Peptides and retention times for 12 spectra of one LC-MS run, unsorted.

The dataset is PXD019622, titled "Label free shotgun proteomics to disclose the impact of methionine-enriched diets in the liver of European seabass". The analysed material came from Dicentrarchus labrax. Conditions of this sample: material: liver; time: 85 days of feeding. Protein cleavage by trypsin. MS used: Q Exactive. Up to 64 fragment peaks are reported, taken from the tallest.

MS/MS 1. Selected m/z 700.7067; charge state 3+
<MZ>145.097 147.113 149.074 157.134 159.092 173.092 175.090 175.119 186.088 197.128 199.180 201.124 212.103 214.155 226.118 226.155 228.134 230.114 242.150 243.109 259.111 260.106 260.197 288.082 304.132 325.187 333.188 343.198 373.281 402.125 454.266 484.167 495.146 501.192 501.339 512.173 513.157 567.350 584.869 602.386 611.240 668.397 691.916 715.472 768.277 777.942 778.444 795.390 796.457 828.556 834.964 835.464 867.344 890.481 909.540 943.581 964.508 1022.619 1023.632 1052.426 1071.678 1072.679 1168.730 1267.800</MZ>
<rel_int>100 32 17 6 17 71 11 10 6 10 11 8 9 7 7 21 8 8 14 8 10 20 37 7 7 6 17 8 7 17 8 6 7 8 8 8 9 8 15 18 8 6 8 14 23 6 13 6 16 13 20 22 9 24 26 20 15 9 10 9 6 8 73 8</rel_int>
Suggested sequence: TAMQNGDDVPKDILTQIIK
How sure: very high, 99%
Also possible: nothing close
Assigned peaks: a2 145.097, y1 147.113, b2 173.092, int. VP 197.128, int. TQ-H2O 212.103, int. QI-CO 214.155, int. PK 226.155, int. TQ 230.114, int. QI 242.150, int. QN 243.109, int. MQ 260.106, y2 260.197, int. GDD 288.082, b3 304.132, int. LTQ-H2O 325.187, int. LTQ 343.198, y3 373.281, int. NGDD 402.125, int. PKDI 454.266, y4 501.339, int. PKDIL 567.350, y10++ 584.869, y5 602.386, int. PKDILT 668.397, y12++ 691.916, y6 715.472, y14++ 777.942, y7 828.556, y15++ 834.964, y15++ 13C 835.464, y16-NH3++ 890.481, y8 943.581, y17++ 964.508, y9 1071.678, y9 13C 1072.679, y10 1168.730, y11 1267.800
Eluted at 113.8 min

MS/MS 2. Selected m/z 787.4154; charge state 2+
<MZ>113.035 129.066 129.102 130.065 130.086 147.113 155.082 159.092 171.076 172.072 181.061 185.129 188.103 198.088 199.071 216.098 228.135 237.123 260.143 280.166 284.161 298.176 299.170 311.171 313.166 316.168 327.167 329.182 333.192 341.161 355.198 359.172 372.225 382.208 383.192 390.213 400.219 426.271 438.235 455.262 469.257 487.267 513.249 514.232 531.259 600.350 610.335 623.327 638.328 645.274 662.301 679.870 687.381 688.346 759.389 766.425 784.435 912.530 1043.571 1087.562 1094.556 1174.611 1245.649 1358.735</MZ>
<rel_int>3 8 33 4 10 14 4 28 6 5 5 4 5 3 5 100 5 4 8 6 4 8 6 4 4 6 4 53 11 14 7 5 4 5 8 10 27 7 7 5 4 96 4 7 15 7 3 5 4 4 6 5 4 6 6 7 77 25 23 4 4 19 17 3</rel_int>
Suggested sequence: TNLAMMKPSLPGWK
How sure: very high, 99%
Also possible: nothing close
Assigned peaks: y1-H2O 129.102, y1-NH3 130.086, y1 147.113, int. PG 155.082, immonium W 159.092, int. LA 185.129, a2 188.103, b2-H2O 198.088, b2-NH3 199.071, b2 216.098, int. NL 228.135, int. MK 260.143, int. PSL-H2O 280.166, int. PSL 298.176, int. NLA 299.170, b3-H2O 311.171, y2-NH3 316.168, b3 329.182, y2 333.192, int. PGW 341.161, int. SLPG 355.198, a4 372.225, b4-H2O 382.208, b4-NH3 383.192, y3 390.213, b4 400.219, int. KPSL 426.271, y4-H2O 469.257, y4 487.267, b5-H2O 513.249, b5-NH3 514.232, b5 531.259, y5 600.350, y11++ 623.327, int. PSLPGW 638.328, b6-NH3 645.274, b6 662.301, y12++ 679.870, y6 687.381, y7-H2O 766.425, y7 784.435, y8 912.530, y9 1043.571, b10 1087.562, y10 1174.611, y11 1245.649, y12 1358.735
Eluted at 86.9 min

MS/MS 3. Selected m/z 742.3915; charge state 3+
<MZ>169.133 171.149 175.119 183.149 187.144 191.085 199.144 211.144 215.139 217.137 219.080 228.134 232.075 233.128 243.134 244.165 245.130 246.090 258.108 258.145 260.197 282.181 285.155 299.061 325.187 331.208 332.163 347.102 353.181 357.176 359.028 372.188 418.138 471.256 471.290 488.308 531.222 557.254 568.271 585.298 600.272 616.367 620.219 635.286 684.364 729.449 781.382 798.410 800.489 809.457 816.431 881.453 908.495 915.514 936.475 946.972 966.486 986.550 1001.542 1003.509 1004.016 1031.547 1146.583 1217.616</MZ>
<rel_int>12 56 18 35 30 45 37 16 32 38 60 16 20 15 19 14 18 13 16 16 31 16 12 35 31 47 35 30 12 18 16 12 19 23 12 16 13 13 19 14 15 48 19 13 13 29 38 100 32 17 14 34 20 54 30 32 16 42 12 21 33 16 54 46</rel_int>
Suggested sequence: VVSNAGGVNPLAC[Carbamidomethyl]ADAIQEVIK
How sure: very high, 99%
Also possible: nothing close
Assigned peaks: a2 171.149, b2 199.144, int. ADA 258.108, y2 260.197, int. PLA 282.181, int. AGGV 285.155, int. NPL 325.187, int. C[Carbamidomethyl]AD 347.102, int. QEV 357.176, int. VSNA 372.188, int. AC[Carbamidomethyl]AD 418.138, b5 471.256, y4 488.308, b7-NH3 568.271, b7 585.298, y5 616.367, b8 684.364, y6 729.449, b9-NH3 781.382, b9 798.410, y7 800.489, y8 915.514, y9 986.550, y10 1146.583, y11 1217.616
Eluted at 122.3 min

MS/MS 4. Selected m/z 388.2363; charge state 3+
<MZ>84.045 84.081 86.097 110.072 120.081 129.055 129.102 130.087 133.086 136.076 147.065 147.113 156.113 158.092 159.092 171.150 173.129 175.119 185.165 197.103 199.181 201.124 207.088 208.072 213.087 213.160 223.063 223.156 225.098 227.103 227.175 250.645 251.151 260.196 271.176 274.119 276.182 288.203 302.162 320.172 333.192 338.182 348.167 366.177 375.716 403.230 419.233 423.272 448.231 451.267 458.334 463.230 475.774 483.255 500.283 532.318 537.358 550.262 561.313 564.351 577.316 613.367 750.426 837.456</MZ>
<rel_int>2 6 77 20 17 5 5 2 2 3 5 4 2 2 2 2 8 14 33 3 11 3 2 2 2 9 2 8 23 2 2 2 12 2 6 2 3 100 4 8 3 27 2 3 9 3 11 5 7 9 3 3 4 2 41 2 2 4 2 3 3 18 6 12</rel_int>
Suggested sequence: VLISHLPDLR
How sure: very high, 99%
Also possible: nothing close
Assigned peaks: immonium L/I 86.097, immonium H 110.072, y1-NH3 158.092, int. IS-CO 173.129, y1 175.119, a2 185.165, int. SH-CO 197.103, int. LI-CO 199.181, int. IS 201.124, int. SH-H2O 207.088, int. PD 213.087, b2 213.160, int. HL-CO 223.156, int. SH 225.098, int. LI 227.175, y4++ 250.645, int. HL 251.151, y2-NH3 271.176, y2 288.203, int. ISH-H2O 320.172, int. ISH 338.182, y6++ 375.716, y3 403.230, y7++ 419.233, int. LISH 451.267, int. HLPD 463.230, y8++ 475.774, y4-NH3 483.255, y4 500.283, y9++ 532.318, y5 613.367, y6 750.426, y7 837.456
Eluted at 71.2 min

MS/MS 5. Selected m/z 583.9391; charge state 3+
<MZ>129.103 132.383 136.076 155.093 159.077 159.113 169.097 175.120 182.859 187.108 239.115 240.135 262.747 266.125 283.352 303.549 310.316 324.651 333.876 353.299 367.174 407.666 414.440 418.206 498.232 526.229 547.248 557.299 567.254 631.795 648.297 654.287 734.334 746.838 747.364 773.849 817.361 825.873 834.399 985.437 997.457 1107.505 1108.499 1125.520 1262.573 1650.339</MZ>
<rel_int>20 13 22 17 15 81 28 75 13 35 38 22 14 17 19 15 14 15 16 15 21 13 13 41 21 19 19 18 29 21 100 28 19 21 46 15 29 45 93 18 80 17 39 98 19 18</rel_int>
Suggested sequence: VSAETHQYSVTEQDR
How sure: very high, 99%
Also possible: nothing close
Assigned peaks: immonium Y 136.076, int. SA 159.077, a2 159.113, b2-H2O 169.097, y1 175.120, b2 187.108, int. TH 239.115, b3-H2O 240.135, int. HQ 266.125, y5++ 324.651, int. THQ 367.174, y3 418.206, y12+++ 498.232, y4 547.248, y10++ 631.795, y5 648.297, y12++ 746.838, y6 747.364, y13-NH3++ 773.849, y14++ 825.873, y7 834.399, b9-H2O 985.437, y8 997.457, y9-H2O 1107.505, y9-NH3 1108.499, y9 1125.520, y10 1262.573
Eluted at 23.1 min

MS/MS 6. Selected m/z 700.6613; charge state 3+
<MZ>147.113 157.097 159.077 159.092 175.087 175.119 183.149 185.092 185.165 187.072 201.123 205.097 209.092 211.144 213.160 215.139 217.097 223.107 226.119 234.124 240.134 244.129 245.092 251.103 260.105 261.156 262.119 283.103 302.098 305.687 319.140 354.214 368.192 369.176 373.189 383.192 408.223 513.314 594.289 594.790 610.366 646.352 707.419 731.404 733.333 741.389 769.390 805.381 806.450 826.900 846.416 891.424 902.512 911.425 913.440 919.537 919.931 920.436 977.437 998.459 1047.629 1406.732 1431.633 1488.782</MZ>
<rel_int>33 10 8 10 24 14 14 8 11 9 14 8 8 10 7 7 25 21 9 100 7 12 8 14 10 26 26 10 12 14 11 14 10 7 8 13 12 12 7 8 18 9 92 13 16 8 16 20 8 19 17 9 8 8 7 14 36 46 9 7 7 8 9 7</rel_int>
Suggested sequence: NFGEDMDDEKLRELFNK
How sure: very high, 99%
Also possible: nothing close
Assigned peaks: y1 147.113, a2 234.124, y2-NH3 244.129, b2-NH3 245.092, y2 261.156, b2 262.119, int. GED 302.098, b3 319.140, y3 408.223, y10++ 646.352, y12++ 769.390, y6 806.450, y13++ 826.900, y14++ 891.424, y7-NH3 902.512, y7 919.537, y15++ 919.931, y15++ 13C 920.436, b16++ 977.437, y8 1047.629, y11 1406.732
Eluted at 95.2 min

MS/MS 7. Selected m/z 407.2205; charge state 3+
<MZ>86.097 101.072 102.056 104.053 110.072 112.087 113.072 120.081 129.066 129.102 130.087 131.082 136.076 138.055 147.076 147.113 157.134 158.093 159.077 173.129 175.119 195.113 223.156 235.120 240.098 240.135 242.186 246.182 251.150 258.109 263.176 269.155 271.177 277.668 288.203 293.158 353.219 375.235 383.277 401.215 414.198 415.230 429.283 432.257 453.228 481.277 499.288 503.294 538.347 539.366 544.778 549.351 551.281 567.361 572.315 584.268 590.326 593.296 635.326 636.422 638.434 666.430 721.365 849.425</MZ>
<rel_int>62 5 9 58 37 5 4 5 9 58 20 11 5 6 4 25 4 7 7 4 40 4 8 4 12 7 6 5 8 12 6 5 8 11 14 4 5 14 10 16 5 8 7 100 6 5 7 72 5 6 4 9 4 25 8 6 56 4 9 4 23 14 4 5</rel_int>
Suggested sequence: LKEQMSAGSLR
How sure: very high, 99%
Also possible: nothing close
Assigned peaks: immonium L/I 86.097, immonium Q 101.072, immonium E 102.056, immonium M 104.053, immonium R-NH3 112.087, int. AG 129.066, int. SA-CO 131.082, y1-NH3 158.093, int. SA 159.077, y1 175.119, int. EQ-H2O 240.098, b2 242.186, int. EQ 258.109, y2-NH3 271.177, y2 288.203, b3-H2O 353.219, y3 375.235, parent-H2O+++ 401.215, y4-NH3 415.230, y4 432.257, b4-H2O 481.277, b4 499.288, y5 503.294, y10-H2O++ 544.778, y6-H2O 572.315, y6 590.326, y7 721.365, y8 849.425
Eluted at 24.0 min

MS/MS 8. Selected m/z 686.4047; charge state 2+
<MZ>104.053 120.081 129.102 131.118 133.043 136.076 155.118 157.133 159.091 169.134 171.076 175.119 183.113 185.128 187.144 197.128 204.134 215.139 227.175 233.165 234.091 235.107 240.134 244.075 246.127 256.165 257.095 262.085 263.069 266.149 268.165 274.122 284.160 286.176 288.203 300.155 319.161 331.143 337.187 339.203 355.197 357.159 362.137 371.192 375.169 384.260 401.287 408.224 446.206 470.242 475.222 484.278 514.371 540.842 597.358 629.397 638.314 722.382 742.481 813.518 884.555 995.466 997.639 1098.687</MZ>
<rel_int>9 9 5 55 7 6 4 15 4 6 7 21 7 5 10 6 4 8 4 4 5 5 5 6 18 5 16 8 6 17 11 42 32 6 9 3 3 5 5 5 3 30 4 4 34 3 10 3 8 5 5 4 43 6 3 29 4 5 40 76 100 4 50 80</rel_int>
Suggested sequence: LC[Carbamidomethyl]TLAALDILLR
How sure: very high, 99%
Also possible: nothing close
Assigned peaks: immonium C(cam) 133.043, int. LA-CO 157.133, y1 175.119, int. LA 185.128, int. TL-CO 187.144, int. TL-H2O 197.128, int. TL 215.139, int. IL 227.175, int. C[Carbamidomethyl]T-CO 234.091, int. C[Carbamidomethyl]T-H2O 244.075, a2 246.127, int. LAA 256.165, int. C[Carbamidomethyl]T 262.085, int. TLA-H2O 268.165, b2 274.122, int. TLA 286.176, y2 288.203, int. ALD 300.155, b3-H2O 357.159, int. AALD 371.192, b3 375.169, y3-NH3 384.260, y3 401.287, int. C[Carbamidomethyl]TLA 446.206, b4-H2O 470.242, y4 514.371, y10-H2O++ 540.842, y5 629.397, y6 742.481, y7 813.518, y8 884.555, y9 997.639, y10 1098.687
Eluted at 144.5 min

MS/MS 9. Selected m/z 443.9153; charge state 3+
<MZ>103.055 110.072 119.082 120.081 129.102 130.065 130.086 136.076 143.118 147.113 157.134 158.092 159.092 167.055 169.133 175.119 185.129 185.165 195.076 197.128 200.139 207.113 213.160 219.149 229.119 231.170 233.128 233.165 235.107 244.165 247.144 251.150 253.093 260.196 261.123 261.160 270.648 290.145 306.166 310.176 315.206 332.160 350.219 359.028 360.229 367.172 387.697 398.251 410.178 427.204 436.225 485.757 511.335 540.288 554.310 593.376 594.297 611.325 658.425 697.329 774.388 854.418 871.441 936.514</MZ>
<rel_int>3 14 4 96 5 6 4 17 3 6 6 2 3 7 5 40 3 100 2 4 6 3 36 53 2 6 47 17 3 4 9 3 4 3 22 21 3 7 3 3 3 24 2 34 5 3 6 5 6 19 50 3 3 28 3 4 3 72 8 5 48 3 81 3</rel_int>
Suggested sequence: VLFVPYALHDR
How sure: very high, 99%
Also possible: nothing close
Assigned peaks: immonium H 110.072, immonium F 120.081, immonium Y 136.076, int. AL-CO 157.134, y1-NH3 158.092, int. VP-CO 169.133, y1 175.119, int. AL 185.129, a2 185.165, int. VP 197.128, int. YA-CO 207.113, b2 213.160, int. FV-CO 219.149, int. PY-CO 233.128, int. LF-CO 233.165, int. YA 235.107, int. FV 247.144, int. LH 251.150, int. HD 253.093, int. PY 261.123, int. LF 261.160, y4++ 270.648, y2 290.145, y5++ 306.166, int. PYA 332.160, b3 360.229, y6++ 387.697, y3-NH3 410.178, y3 427.204, y7++ 436.225, y8++ 485.757, y4 540.288, y5-NH3 594.297, y5 611.325, int. PYALHD 697.329, y6 774.388, y7-NH3 854.418, y7 871.441
Eluted at 81.2 min

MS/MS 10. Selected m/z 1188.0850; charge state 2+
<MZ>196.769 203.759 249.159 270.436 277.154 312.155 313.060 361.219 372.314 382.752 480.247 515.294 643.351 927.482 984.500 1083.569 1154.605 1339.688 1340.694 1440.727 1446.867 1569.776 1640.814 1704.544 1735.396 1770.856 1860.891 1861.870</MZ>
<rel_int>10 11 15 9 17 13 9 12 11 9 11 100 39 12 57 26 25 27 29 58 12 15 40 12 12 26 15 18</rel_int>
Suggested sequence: LYESLEAETGQAVGFHQPGSVR
How sure: very high, 99%
Also possible: nothing close
Assigned peaks: a2 249.159, b2 277.154, y3 361.219, y5 515.294, y6 643.351, y8 927.482, y9 984.500, y10 1083.569, y11 1154.605, y13 1339.688, y13 13C 1340.694, y14 1440.727, y15 1569.776, y16 1640.814, b17 1860.891
Eluted at 82.3 min

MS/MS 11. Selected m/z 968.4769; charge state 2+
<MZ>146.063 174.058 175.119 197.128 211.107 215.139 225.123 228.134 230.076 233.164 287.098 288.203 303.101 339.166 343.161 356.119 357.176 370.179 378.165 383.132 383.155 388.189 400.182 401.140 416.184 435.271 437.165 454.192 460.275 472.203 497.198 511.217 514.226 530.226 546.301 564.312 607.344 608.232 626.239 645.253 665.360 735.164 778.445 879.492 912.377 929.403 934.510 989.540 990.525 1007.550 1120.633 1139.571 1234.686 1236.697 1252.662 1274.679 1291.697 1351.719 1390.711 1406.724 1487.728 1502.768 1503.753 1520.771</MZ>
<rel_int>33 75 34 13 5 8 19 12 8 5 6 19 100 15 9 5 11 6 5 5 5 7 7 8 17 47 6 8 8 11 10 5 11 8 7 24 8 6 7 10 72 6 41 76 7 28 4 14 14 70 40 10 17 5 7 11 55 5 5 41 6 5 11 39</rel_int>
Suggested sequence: [Acetyl]-MELNDGNLQTLTEFLR
How sure: very high, 99%
Also possible: nothing close
Assigned peaks: a1 146.063, b1 174.058, y1 175.119, int. TL-H2O 197.128, int. TL 215.139, int. ND 230.076, int. NDG 287.098, y2 288.203, b2 303.101, int. ELN-H2O 339.166, int. LND 343.161, int. ELN 357.176, int. TEF 378.165, a3 388.189, int. LNDG 400.182, int. NDGN 401.140, b3 416.184, y3 435.271, int. ELND 472.203, b4 530.226, y4-H2O 546.301, y4 564.312, b5 645.253, y5 665.360, y6 778.445, y7 879.492, b8-NH3 912.377, b8 929.403, y8-H2O 989.540, y8-NH3 990.525, y8 1007.550, y9 1120.633, y10 1234.686, y11-NH3 1274.679, y11 1291.697, y12 1406.724, y13-H2O 1502.768, y13-NH3 1503.753, y13 1520.771
Likely interfering peptide: LNAGEVVIGDGGFVFALEK, charge 2, m/z 968.02; its peaks: b2 228.134, y4 460.275, y5 607.344, y11 1139.571, y12 1252.662, y13 1351.719
Eluted at 151.0 min

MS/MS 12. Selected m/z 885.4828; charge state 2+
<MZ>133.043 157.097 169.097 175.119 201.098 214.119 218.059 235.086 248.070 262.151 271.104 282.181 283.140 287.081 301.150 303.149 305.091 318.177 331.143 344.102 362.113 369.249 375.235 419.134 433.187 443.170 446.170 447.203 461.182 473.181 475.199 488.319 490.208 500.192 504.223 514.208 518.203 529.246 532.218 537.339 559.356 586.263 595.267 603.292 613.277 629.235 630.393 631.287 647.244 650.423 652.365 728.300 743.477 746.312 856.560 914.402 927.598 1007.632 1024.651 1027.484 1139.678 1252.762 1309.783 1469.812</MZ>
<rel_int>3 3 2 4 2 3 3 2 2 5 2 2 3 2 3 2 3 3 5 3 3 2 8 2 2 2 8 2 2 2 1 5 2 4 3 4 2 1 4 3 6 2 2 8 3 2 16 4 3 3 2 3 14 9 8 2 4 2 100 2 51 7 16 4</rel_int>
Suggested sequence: VGGSC[Carbamidomethyl]GIDPALIAAIISR
How sure: very high, 99%
Also possible: nothing close
Assigned peaks: immonium C(cam) 133.043, b2 157.097, int. PA 169.097, y1 175.119, b3 214.119, int. C[Carbamidomethyl]G 218.059, int. SC[Carbamidomethyl] 248.070, y2 262.151, int. PAL 282.181, b4-H2O 283.140, int. GSC[Carbamidomethyl]-H2O 287.081, b4 301.150, int. GSC[Carbamidomethyl] 305.091, int. C[Carbamidomethyl]GI 331.143, int. GGSC[Carbamidomethyl] 362.113, int. ALIA 369.249, y3 375.235, a5 433.187, b5-H2O 443.170, int. C[Carbamidomethyl]GID 446.170, b5 461.182, y4 488.319, a6 490.208, b6-H2O 500.192, b6 518.203, int. PALIAA 537.339, y5 559.356, a7 603.292, b7-H2O 613.277, y6 630.393, b7 631.287, b8-H2O 728.300, y7 743.477, b8 746.312, y8 856.560, b10 914.402, y9 927.598, y10-NH3 1007.632, y10 1024.651, b11 1027.484, y11 1139.678, y12 1252.762, y13 1309.783, y14 1469.812
Eluted at 143.8 min